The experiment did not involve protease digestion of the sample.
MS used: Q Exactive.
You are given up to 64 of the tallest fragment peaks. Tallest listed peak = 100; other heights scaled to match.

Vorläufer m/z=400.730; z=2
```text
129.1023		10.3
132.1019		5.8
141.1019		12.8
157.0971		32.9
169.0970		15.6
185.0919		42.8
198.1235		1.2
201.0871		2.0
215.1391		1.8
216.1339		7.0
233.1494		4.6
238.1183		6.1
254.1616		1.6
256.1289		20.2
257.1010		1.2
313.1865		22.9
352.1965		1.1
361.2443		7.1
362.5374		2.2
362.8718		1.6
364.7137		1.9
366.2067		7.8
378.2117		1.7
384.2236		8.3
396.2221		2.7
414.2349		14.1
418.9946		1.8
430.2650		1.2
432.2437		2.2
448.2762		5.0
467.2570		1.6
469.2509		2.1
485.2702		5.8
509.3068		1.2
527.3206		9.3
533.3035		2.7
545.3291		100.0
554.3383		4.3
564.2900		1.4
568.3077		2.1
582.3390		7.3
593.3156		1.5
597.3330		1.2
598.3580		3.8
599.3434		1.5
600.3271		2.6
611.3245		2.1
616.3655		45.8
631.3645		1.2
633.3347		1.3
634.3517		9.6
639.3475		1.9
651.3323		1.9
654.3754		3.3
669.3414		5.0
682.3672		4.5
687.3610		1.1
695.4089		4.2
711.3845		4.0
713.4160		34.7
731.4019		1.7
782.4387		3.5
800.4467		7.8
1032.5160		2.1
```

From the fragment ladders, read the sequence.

The neutral mass is 799.445 Da for the 2+ precursor at m/z 400.730.

y series | from C-terminus | start H2O + H+ (19.018):
y1 132.1019: +113.0841 = L/I
y2 233.1494: +101.0475 = T
y3 361.2443: +128.0949 = K
y4 448.2762: +87.0319 = S
y5 545.3291: +97.0529 = P
y6 616.3655: +71.0364 = A
y7 713.4160: +97.0505 = P
Whole peptide (MH+) minus the last y ion: 87.04 = S

b series read N-terminus first; origin at a proton (1.007):
b2 185.0919: +184.0846 = maybe P + S; order not shown
b3 256.1289: +71.0370 = A
b(n) 568.3077: +312.1788 = a gap, left open
Remaining mass between the last b ion and MH+ - H2O: 214.13 = maybe L/I + T; order not shown

The sequence assigned to this spectrum is SPAPSKTL, and its computed mass is 799.444 Da. Caveat: nothing in these steps tells L from I.

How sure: very high, 99%
Annotated peaks:
- y1, 132.1019
- internal-PA-CO, 141.1019
- a2, 157.0971
- internal-PA, 169.0970
- b2, 185.0919
- internal-SK-H2O, 198.1235
- y2-H2O, 215.1391
- internal-SK, 216.1339
- y2, 233.1494
- b3-H2O, 238.1183
- b3, 256.1289
- internal-PSK, 313.1865
- y3, 361.2443
- internal-APSK, 384.2236
- internal-PSKT, 414.2349
- y4-H2O, 430.2650
- y4, 448.2762
- y5-H2O, 527.3206
- y5, 545.3291
- b6, 568.3077
- y6-H2O, 598.3580
- y6-NH3, 599.3434
- y6, 616.3655
- y7-H2O, 695.4089
- y7, 713.4160
- p, 800.4467